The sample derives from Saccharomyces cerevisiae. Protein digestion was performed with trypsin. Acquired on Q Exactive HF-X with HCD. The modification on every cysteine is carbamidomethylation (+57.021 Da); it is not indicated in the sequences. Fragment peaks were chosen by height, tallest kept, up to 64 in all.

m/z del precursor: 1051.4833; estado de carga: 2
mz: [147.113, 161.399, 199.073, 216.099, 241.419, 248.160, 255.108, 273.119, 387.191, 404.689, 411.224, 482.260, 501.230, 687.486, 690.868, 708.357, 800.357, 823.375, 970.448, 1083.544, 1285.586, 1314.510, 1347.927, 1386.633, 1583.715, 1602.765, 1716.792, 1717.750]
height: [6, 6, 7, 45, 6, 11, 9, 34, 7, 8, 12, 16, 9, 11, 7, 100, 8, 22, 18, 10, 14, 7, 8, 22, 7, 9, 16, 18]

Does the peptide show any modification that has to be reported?
No, none.

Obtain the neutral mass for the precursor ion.
2100.952 Da, from (m/z − 1.00728) × 2.

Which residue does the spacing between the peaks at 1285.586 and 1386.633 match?
The spacing of 101.047 matches threonine (T), whose residue mass is 101.048.

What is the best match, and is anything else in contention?
NTGIDSQTSDIFDPEAYTK, almost certain, 99%

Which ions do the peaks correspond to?
  708.357 y6
  216.099 b2
  273.119 b3
  1386.633 y12
  823.375 y7
  970.448 y8
  482.260 y4
  1285.586 y11
  411.224 y3
  248.160 y2
  1083.544 y9
  255.108 b3-H2O
  501.230 b5
  1583.715 y14-H2O
  199.073 b2-NH3
  147.113 y1

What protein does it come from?
Protein TMA108 (TMA108, P40462), residues 407 to 425.

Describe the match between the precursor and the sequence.
Theory gives m/z 1051.4817; the error is then +1.6 ppm.

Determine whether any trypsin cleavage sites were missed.
Zero.